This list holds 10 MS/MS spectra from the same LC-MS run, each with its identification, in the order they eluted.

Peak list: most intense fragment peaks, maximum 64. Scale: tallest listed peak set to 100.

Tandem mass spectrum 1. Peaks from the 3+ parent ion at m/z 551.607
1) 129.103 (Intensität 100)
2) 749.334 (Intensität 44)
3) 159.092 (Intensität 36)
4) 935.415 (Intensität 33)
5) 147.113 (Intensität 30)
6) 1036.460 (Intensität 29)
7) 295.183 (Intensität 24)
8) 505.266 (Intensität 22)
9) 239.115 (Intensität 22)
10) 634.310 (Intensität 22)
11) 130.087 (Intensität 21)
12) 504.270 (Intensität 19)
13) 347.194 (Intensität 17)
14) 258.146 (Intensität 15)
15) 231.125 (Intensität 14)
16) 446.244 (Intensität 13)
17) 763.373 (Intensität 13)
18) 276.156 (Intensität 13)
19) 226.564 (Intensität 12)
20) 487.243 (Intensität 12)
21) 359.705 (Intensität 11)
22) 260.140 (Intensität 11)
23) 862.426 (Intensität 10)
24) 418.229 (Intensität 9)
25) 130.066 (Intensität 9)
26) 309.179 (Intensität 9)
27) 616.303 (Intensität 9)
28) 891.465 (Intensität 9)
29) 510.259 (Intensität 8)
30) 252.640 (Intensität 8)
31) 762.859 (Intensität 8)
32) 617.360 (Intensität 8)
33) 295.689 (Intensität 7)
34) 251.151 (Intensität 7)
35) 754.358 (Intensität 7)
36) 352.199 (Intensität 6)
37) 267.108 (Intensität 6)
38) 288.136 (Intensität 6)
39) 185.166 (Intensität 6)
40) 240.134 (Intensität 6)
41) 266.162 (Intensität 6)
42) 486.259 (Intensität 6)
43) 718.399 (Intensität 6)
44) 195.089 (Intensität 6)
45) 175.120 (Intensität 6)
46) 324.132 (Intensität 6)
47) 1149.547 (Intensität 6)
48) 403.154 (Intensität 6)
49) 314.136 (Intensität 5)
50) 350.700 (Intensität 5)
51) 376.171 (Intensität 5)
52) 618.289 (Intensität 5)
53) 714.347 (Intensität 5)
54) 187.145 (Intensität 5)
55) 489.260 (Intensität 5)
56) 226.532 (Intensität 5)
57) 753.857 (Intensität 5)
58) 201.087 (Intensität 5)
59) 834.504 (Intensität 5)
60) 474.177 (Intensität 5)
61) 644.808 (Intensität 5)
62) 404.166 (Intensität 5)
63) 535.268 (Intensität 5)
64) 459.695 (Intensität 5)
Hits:
1. KHTHITWDESAAEK - 99%
Peak labels:
129.103	y1-H2O
130.066	y2-NH3++
130.087	y1-NH3
147.113	y1
159.092	imm(W)
201.087	AE internal
239.115	HT internal
251.151	HI internal
252.640	b4++
258.146	y2-H2O
260.140	TW-CO internal
266.162	b2
276.156	y2
288.136	TW internal
309.179	b5++
347.194	y3
350.700	b6-H2O++
352.199	THI internal
359.705	b6++
376.171	HTH internal
418.229	y4
459.695	y8-NH3++
486.259	b4-H2O
487.243	b4-NH3
489.260	HTHI internal
504.270	b4
505.266	y5
510.259	b8++
616.303	y6-H2O
617.360	b5
618.289	b10++
634.310	y6
644.808	b11-H2O++
718.399	b6
749.334	y7
753.857	b13++
754.358	b13++ M+1
762.859	y13++
935.415	y8
1036.460	y9
1149.547	y10

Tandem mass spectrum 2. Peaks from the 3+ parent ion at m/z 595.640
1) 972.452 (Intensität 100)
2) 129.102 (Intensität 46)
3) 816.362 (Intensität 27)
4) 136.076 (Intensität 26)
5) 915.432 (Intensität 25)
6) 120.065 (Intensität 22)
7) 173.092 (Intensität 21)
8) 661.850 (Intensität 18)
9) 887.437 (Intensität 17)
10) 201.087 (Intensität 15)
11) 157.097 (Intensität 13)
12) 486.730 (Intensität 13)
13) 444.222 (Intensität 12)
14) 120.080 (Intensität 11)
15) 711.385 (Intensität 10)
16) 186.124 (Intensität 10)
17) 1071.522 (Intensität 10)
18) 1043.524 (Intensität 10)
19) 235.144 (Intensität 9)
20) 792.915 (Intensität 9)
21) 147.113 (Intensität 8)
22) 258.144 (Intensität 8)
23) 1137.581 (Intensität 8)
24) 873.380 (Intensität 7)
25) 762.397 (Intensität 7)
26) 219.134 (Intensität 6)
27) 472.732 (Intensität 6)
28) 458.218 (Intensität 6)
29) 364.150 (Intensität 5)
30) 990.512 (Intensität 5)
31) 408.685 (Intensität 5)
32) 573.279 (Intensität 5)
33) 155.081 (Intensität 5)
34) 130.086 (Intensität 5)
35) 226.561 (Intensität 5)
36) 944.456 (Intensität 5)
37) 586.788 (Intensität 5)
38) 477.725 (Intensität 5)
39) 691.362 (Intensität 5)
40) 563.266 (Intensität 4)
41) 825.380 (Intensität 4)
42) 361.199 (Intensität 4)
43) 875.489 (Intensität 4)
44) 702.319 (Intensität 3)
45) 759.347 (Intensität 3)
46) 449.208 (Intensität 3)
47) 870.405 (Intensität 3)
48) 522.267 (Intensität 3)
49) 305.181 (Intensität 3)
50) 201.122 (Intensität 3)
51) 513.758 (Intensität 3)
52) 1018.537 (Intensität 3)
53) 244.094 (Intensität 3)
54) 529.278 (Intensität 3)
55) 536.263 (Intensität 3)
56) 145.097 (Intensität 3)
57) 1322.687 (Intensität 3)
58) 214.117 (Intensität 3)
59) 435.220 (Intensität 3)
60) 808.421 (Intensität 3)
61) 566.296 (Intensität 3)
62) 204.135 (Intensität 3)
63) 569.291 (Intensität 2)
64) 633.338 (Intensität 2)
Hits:
1. AEYVGKFDLAKEEGTK - 98%
Peak labels:
120.080	imm(F)
129.102	y1-H2O
130.086	y1-NH3
136.076	imm(Y)
147.113	y1
173.092	a2
201.087	b2
305.181	y3
364.150	b3
563.266	y5
569.291	y10++
633.338	y11++
661.850	y12++
691.362	y6
711.385	y13++
762.397	y7
792.915	y14++
875.489	y8
990.512	y9
1137.581	y10
1322.687	y12

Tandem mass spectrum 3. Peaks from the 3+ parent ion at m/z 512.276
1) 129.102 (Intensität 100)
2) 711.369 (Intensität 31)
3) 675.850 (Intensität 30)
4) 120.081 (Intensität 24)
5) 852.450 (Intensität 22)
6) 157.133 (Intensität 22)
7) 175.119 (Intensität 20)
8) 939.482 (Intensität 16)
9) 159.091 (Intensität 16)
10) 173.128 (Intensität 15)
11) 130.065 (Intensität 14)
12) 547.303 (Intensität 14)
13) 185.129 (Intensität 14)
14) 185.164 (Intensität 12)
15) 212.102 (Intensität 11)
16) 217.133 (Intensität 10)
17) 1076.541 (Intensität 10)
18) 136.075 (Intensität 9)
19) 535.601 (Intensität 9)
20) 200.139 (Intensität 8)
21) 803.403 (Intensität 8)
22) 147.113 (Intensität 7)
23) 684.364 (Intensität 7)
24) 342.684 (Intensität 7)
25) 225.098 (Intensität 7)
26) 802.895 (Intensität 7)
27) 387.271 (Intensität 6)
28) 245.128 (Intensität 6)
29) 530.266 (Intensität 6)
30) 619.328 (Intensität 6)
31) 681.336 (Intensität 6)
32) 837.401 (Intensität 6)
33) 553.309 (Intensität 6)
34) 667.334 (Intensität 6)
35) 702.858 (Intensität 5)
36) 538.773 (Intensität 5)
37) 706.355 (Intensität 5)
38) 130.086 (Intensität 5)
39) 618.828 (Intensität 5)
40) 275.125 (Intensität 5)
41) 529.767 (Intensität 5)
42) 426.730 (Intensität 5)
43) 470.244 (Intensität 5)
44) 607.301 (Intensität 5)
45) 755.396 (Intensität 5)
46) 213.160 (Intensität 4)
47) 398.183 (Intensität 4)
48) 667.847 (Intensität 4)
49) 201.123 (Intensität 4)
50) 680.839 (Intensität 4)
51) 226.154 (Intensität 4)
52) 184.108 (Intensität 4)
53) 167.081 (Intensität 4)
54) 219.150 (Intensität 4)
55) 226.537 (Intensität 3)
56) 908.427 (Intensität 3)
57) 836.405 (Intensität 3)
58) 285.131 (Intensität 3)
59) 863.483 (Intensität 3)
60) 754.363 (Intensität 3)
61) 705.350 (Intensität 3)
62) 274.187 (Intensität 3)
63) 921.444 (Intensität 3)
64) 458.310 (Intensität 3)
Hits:
1. LANMLREEFGAKR - 90%
Peak labels:
120.081	imm(F)
157.133	a2
175.119	y1
185.129	b2
470.244	b8-H2O++
553.309	y9++
618.828	y10++
619.328	y10++ M+1
667.334	y11-NH3++
675.850	y11++
702.858	y12-NH3++
711.369	y12++

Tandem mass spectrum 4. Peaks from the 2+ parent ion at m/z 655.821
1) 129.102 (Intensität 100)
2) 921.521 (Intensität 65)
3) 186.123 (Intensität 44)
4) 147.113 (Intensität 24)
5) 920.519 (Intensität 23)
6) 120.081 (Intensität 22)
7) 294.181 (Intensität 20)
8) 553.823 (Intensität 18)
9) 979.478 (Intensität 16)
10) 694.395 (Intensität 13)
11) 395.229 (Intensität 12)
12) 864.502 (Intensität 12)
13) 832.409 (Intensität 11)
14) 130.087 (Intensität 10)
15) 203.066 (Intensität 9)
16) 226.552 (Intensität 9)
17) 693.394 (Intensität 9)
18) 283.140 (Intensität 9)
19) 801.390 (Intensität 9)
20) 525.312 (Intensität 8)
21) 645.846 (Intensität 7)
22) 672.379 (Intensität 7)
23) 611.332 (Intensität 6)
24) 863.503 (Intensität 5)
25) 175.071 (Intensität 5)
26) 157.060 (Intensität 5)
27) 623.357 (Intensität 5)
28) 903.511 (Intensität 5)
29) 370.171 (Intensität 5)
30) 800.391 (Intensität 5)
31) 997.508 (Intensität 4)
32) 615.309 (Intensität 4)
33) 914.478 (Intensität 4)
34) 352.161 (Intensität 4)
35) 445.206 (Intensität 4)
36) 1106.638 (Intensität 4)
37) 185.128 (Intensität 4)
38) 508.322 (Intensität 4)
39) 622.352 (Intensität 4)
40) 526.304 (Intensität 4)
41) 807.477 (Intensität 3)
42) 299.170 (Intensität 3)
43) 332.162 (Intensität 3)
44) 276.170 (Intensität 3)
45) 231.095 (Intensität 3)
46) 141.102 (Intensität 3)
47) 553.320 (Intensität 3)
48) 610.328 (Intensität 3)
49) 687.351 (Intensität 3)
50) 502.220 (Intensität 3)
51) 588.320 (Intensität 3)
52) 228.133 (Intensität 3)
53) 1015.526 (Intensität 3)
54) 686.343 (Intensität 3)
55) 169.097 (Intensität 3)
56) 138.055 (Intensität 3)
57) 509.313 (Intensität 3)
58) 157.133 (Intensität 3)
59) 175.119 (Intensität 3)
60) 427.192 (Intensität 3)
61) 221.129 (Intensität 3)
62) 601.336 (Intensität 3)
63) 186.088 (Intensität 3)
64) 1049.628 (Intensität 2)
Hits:
1. LAM(+15.99)FC(+57.02)AQQGLR - 90%
Peak labels:
120.081	imm(F)
157.133	a2
175.119	y1
185.128	b2
332.162	b3
601.336	y5
672.379	y6
832.409	y7
979.478	y8

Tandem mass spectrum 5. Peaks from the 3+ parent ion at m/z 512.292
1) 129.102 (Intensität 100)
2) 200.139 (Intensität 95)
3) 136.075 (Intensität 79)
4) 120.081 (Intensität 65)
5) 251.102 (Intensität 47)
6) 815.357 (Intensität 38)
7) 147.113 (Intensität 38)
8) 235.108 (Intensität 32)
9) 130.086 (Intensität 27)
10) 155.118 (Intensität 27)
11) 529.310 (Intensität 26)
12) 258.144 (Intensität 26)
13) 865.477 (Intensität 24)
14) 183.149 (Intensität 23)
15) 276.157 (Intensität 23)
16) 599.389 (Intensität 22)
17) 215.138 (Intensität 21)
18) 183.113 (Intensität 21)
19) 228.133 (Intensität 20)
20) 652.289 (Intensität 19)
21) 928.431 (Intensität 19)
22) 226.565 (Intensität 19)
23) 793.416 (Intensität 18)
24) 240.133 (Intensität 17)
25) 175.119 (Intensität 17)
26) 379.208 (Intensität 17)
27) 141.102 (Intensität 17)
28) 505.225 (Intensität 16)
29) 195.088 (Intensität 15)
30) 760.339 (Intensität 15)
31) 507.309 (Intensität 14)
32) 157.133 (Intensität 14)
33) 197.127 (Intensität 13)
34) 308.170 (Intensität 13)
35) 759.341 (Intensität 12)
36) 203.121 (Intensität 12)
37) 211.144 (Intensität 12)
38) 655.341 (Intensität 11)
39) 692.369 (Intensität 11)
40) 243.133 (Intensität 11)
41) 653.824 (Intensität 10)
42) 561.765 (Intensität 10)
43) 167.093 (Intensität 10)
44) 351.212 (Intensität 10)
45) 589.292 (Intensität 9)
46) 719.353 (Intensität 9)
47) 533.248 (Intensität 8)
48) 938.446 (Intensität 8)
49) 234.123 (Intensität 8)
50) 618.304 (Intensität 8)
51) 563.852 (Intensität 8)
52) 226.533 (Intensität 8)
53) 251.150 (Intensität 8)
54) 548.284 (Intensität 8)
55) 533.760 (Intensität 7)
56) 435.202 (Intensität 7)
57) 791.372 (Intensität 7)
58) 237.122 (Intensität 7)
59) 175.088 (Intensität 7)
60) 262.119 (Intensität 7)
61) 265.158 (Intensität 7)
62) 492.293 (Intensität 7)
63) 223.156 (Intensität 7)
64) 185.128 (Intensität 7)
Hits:
1. IPIAYALTYPERK - 90%
Peak labels:
129.102	y1-H2O
130.086	y1-NH3
136.075	imm(Y)
147.113	y1
183.149	a2
211.144	b2
265.158	y4++
529.310	y4
692.369	y5
793.416	y6

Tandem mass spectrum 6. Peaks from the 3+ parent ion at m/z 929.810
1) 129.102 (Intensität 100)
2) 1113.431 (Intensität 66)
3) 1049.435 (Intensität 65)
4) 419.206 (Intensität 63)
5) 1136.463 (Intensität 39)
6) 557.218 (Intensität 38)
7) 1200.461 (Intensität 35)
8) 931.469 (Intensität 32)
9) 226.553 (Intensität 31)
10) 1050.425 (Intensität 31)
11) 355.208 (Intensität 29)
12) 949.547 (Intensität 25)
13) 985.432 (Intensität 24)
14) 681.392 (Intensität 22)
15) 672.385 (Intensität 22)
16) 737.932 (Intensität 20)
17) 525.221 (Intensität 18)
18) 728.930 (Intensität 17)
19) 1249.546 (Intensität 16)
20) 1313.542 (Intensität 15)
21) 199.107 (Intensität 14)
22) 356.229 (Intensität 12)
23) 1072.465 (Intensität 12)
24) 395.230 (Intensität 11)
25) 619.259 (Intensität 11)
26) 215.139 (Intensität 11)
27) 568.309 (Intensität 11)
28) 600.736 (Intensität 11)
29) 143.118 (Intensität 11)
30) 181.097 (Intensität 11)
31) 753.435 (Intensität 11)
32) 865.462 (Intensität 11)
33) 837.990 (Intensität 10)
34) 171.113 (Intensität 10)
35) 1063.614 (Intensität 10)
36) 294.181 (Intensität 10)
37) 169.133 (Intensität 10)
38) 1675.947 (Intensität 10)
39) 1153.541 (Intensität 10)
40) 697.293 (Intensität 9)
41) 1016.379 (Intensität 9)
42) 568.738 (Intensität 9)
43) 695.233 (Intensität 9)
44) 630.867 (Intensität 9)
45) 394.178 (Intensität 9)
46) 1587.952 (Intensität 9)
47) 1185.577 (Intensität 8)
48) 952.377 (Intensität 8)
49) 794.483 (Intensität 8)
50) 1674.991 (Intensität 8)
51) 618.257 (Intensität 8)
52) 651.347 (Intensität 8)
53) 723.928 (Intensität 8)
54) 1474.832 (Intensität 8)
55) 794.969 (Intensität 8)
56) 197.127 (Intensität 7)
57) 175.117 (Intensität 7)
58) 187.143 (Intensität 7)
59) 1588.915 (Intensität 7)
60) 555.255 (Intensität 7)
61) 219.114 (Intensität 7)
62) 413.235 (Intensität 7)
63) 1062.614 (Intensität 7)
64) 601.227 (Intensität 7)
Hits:
1. GLKGPDGKPVPTLTLLSPGM(+15.99)DYDPM(+15.99)R - 99%
Peak labels:
143.118	a2
169.133	PV-CO internal
171.113	b2
175.117	y1
181.097	PT-H2O internal
187.143	TL-CO internal
197.127	PV internal
199.107	PT internal
215.139	TL internal
294.181	PVP internal
355.208	y3-CH4SO
356.229	b4
395.230	PVPT internal
413.235	PTLT internal
419.206	y3
525.221	y9-CH4SO++
557.218	y9++
568.309	b6
568.738	y10-CH4SO++
600.736	y10++
630.867	b13++
672.385	b14-H2O++
681.392	b14++
695.233	PGM(+15.99)DYD internal
697.293	y5
728.930	b15-H2O++
737.932	b15++
794.483	b16++
837.990	b17++
949.547	b10
952.377	y8-CH4SO
1016.379	y8
1049.435	y9-CH4SO
1113.431	y9
1136.463	y10-CH4SO
1200.461	y10
1249.546	y11-CH4SO
1313.542	y11
1587.952	b16
1674.991	b17

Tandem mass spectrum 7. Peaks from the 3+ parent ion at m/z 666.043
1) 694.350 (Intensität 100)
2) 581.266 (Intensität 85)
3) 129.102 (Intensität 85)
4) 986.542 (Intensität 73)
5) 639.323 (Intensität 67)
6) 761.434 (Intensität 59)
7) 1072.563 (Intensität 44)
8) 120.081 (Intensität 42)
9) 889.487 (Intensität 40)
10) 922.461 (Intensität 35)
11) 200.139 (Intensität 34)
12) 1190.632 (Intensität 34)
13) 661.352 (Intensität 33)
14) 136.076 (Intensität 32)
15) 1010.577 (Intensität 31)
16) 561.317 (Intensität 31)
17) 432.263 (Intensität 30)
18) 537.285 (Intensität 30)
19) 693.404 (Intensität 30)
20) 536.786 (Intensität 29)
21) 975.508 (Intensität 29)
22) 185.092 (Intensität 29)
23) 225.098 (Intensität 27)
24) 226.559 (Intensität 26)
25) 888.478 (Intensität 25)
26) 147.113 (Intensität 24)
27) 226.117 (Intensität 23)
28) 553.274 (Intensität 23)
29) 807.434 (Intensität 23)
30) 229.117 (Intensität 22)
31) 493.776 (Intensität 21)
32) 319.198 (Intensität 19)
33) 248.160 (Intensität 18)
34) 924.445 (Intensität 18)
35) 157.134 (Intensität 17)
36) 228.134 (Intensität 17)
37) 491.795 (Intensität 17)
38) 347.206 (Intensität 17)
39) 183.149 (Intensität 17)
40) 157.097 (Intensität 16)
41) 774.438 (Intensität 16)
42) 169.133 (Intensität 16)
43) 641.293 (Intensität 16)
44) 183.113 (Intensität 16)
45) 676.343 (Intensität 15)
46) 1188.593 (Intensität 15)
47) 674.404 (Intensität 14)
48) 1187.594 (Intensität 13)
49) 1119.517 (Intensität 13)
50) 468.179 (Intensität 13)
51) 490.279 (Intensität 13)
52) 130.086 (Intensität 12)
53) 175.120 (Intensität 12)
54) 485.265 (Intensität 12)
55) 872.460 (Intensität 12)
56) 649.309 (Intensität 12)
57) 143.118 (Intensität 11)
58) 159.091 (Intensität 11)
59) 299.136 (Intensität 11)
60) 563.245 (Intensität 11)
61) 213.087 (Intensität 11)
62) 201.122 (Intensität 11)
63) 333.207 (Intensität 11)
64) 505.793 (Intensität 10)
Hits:
1. KGTIVGHIGFPQSIAMIAR - 99%
Peak labels:
120.081	imm(F)
175.120	y1
347.206	b7++
432.263	b9++
485.265	y9-NH3++
490.279	y4
493.776	y9++
505.793	b10++
561.317	y5
674.404	y6
693.404	b7
761.434	y7
872.460	y8-NH3
889.487	y8
986.542	y9
1010.577	b10
1190.632	y11

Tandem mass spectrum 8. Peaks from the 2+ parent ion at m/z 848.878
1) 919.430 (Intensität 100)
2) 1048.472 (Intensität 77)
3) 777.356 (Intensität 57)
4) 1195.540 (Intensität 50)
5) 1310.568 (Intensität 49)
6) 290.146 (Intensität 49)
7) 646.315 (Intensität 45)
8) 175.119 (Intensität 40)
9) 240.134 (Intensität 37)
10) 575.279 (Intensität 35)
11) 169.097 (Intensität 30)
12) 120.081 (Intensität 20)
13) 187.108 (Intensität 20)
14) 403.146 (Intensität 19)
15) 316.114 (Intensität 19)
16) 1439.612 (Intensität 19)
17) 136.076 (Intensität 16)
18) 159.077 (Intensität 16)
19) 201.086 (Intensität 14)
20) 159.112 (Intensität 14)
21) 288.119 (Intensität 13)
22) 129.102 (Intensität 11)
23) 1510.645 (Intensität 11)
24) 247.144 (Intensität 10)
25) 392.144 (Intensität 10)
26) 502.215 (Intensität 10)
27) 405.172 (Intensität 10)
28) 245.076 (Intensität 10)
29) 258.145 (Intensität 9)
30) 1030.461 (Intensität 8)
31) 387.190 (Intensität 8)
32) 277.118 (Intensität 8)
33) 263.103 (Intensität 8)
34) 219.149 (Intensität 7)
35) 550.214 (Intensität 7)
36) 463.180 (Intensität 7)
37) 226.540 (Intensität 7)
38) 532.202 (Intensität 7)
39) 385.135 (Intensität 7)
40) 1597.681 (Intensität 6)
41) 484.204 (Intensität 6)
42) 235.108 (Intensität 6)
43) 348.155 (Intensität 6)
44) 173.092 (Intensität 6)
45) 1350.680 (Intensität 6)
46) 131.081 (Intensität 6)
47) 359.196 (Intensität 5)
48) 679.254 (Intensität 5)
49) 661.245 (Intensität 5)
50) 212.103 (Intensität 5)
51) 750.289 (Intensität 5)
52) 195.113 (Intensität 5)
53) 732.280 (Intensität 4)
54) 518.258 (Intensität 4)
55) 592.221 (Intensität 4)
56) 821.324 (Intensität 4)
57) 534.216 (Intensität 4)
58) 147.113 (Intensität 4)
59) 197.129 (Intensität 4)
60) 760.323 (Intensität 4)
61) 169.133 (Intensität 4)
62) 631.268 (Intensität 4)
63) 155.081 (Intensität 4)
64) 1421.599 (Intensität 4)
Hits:
1. VSAEDFEAAMAGLDDR - 99%
Peak labels:
120.081	imm(F)
131.081	SA-CO internal
159.077	SA internal
159.112	a2
169.097	b2-H2O
173.092	AE-CO internal
175.119	y1
187.108	b2
201.086	AE internal
235.108	DF-CO internal
240.134	b3-H2O
245.076	ED internal
258.145	b3
263.103	DF internal
277.118	FE internal
288.119	SAE internal
290.146	y2
316.114	AED internal
348.155	FEA internal
387.190	b4
392.144	EDF internal
403.146	SAED internal
405.172	y3
463.180	AEDF internal
484.204	b5-H2O
502.215	b5
518.258	y4
575.279	y5
631.268	b6-H2O
646.315	y6
777.356	y7
919.430	y9
1030.461	y10-H2O
1048.472	y10
1195.540	y11
1310.568	y12
1421.599	y13-H2O
1439.612	y13
1510.645	y14
1597.681	y15

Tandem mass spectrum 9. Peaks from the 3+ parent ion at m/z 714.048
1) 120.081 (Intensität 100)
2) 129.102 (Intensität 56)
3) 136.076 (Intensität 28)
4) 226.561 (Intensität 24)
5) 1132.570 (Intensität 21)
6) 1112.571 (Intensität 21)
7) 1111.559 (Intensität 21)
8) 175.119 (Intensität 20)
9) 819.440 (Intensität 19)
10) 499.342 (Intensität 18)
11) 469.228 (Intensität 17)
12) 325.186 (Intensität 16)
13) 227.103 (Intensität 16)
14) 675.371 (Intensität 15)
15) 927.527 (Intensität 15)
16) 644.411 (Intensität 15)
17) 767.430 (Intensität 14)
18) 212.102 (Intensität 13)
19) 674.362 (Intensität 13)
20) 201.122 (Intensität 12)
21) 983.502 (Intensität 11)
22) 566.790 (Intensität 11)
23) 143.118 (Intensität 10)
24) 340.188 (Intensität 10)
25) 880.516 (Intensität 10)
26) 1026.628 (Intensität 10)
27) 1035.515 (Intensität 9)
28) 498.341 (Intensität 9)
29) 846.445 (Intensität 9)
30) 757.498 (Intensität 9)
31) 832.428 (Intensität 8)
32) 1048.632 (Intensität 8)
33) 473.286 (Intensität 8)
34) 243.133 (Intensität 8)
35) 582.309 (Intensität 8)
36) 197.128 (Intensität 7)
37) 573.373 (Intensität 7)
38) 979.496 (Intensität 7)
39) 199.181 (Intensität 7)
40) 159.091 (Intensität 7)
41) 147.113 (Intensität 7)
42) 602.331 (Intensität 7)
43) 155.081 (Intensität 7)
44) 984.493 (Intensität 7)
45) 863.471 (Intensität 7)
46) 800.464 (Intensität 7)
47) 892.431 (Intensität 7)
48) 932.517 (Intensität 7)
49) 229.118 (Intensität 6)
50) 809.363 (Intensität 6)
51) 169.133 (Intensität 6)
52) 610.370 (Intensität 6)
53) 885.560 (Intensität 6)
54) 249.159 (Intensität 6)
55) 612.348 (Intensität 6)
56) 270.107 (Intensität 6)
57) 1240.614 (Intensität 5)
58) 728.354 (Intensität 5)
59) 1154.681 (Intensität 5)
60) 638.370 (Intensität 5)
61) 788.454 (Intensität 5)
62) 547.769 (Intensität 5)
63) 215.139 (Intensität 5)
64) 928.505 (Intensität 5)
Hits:
1. NRVEIYGFTQLGLLEMTR - 90%
Peak labels:
120.081	imm(F)
136.076	imm(Y)
175.119	y1
612.348	b5
674.362	y12-H2O++
819.440	y7
832.428	b7
932.517	y8
979.496	b8
983.502	b17++

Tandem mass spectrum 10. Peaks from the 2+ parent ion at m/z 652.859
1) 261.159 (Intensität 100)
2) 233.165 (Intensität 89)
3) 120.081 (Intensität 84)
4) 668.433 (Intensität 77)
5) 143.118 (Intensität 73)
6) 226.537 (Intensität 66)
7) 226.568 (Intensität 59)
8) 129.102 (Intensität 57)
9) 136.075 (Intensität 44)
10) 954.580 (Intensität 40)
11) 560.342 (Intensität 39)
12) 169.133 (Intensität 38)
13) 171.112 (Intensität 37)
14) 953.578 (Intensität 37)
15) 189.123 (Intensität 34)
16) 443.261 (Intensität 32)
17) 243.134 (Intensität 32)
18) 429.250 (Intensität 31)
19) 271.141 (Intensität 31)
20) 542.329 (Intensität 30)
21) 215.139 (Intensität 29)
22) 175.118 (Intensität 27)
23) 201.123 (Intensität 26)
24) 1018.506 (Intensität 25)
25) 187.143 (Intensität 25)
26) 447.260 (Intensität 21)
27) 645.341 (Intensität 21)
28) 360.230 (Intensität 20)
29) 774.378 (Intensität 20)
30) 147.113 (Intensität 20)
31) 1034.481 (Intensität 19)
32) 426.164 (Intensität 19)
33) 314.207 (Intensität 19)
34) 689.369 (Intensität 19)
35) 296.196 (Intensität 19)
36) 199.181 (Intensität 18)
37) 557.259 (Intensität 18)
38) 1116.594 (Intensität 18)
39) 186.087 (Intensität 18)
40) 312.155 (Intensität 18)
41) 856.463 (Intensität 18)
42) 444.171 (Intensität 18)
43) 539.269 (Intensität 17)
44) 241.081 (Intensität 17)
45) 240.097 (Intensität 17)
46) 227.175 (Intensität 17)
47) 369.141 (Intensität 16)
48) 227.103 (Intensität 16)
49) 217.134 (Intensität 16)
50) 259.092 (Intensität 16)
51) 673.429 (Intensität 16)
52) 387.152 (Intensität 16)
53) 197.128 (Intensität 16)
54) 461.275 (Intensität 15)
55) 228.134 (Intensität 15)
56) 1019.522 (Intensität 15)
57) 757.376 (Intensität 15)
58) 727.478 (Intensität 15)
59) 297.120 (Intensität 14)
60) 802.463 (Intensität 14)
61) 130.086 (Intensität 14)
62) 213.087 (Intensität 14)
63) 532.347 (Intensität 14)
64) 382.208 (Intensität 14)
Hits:
1. IFVSLIEEQGIG - 99%
Peak labels:
120.081	imm(F)
171.112	y2-H2O
189.123	y2
228.134	y3-H2O
233.165	a2
261.159	b2
296.196	SLI-H2O internal
314.207	SLI internal
360.230	b3
369.141	EEQ-H2O internal
387.152	EEQ internal
429.250	b4-H2O
444.171	EEQG internal
447.260	b4
532.347	a5
542.329	b5-H2O
560.342	b5
673.429	b6
802.463	b7
1116.594	b10

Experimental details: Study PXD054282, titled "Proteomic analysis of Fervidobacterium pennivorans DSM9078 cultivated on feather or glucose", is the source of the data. This one is from Fervidobacterium pennivorans DSM 9078. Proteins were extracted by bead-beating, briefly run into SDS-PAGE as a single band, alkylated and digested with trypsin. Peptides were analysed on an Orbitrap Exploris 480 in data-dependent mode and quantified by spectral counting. Recorded for this sample: strain: DSM 9078; genome: CP003260. Digested with trypsin. The instrument was Orbitrap Exploris 480.